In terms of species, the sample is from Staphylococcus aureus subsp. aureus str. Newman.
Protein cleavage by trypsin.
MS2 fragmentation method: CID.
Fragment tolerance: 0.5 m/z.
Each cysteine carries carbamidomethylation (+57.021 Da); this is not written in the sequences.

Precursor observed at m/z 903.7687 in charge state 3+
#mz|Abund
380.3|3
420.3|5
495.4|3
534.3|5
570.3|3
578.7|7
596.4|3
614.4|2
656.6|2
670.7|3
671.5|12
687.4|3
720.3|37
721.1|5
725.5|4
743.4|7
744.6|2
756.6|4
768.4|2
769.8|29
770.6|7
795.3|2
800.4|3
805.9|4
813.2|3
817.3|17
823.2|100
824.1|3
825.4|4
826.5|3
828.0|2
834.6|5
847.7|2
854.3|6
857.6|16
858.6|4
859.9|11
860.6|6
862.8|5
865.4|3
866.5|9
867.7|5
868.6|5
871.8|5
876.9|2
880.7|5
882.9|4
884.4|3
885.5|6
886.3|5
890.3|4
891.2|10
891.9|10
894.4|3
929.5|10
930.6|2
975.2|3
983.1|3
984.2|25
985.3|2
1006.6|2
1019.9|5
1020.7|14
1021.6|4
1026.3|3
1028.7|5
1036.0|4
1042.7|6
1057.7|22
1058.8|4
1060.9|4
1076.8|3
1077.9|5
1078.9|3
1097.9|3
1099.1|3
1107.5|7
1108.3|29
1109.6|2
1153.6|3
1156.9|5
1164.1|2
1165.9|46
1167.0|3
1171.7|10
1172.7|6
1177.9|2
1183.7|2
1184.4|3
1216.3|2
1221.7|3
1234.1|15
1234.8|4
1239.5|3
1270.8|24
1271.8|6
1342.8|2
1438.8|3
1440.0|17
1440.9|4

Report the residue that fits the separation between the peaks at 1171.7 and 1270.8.
That is a gap of 99.1, so it matches valine (V) (residue mass 99.1).

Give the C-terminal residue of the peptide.
R = arginine.

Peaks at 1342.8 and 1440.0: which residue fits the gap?
Between the peaks lies a gap of 97.2, matching proline (P), for which the residue mass is 97.1.

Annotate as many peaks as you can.
823.2 y21^3 | 1165.9 y20^2 | 720.3 b13^2 or y12^2 | 1108.3 y19^2 | 769.8 y13^2 | 984.2 y17^2 | 1270.8 b11 | 1057.7 y18^2 | 1440.0 y12 | 857.6 y7 | 1234.1 y21^2 | 1020.7 y8 | 671.5 y6 | 929.5 b8 | 891.2 y15^2 | 1171.7 b10 | 866.5 y22^3 | 743.4 b6 | 1042.7 b9 | 1172.7 b10 M+1 | 1440.9 y12 M+1 | 858.6 y7 M+1 | 1021.6 y8 M+1 | 800.4 b7 | 495.4 b4 | 380.3 b3 | 1438.8 b13 | 1342.8 y11 | 930.6 b8 M+1 | 614.4 y5

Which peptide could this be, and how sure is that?
#1 IEHDTFGEIEVPADK[Label:13C(6)15N(2)]YWGAQTER[Label:13C(6)15N(4)] (firm, 99%)

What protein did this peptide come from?
Fumarate hydratase class II (fumC, P64172), residues 5 to 27.

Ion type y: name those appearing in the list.
y5, y6, y7, y8, y11, y12, y13, y15, y17, y18, y19, y20, y21 and y22.

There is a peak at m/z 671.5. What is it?
Assignment for m/z 671.5: y6, i.e. the last 6 residues (GAQTER), charge 1+.